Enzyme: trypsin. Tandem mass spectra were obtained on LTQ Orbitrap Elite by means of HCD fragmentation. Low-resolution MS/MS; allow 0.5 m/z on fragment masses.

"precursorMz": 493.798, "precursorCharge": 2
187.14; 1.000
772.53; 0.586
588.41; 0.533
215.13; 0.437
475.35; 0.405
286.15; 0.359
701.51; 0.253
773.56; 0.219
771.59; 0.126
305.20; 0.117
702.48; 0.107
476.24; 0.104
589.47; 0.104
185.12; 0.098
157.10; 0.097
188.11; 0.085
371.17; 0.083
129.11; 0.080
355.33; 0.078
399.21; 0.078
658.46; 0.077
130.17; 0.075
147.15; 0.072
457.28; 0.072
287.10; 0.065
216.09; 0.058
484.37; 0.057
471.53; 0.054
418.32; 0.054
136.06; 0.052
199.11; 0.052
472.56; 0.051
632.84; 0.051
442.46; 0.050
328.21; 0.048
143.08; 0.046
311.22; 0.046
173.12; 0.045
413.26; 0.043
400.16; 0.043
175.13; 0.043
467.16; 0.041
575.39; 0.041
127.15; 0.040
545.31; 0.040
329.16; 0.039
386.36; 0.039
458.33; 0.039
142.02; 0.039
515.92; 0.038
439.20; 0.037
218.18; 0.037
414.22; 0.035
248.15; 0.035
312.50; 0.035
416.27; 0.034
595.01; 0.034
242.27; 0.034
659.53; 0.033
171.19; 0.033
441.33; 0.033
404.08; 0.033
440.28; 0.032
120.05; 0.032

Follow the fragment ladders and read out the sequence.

The precursor appears at m/z 493.798 with charge 2+; its neutral mass is 985.581 Da.

Here is the y series, read from the C-terminus and starting from water plus a proton (19.018):
y1 147.15: +128.13 = K/Q
y2 218.18: +71.03 = A
y3 305.20: +87.02 = S
y4 418.32: +113.12 = L/I
y5 475.35: +57.03 = G
y6 588.41: +113.06 = L/I
y7 701.51: +113.10 = L/I
y8 772.53: +71.02 = A
MH+ - last y ion: 214.06 = a gap, perhaps D + V, or L/I + T

The b-ion series, read from the N-terminus, with a start of 1.007 (one proton):
b2 215.13: +214.12 = a gap, perhaps D + V, or L/I + T
b3 286.15: +71.02 = A
b4 399.21: +113.06 = L/I

Reading, N- to C-terminus: {214.12}ALLGLSA(K/Q) (unresolved stretches are given as masses). L = Leu or Ile.

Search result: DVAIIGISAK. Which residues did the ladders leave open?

- DV: calculated 214.095, observed 214.12
Total: 985.581 Da calculated, 985.581 Da from the precursor.

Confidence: near certain
Annotated peaks: 129.11 (y1-H2O+) | 147.15 (y1+) | 187.14 (a2+) | 215.13 (b2+) | 218.18 (y2+) | 286.15 (b3+) | 305.20 (y3+) | 371.17 (a4+) | 399.21 (b4+) | 418.32 (y4+) | 457.28 (y5-H2O+) | 475.35 (y5+) | 476.24 (y5+ M+1) | 588.41 (y6+) | 589.47 (y6+ M+1) | 701.51 (y7+) | 702.48 (y7+ M+1) | 772.53 (y8+) | 773.56 (y8+ M+1)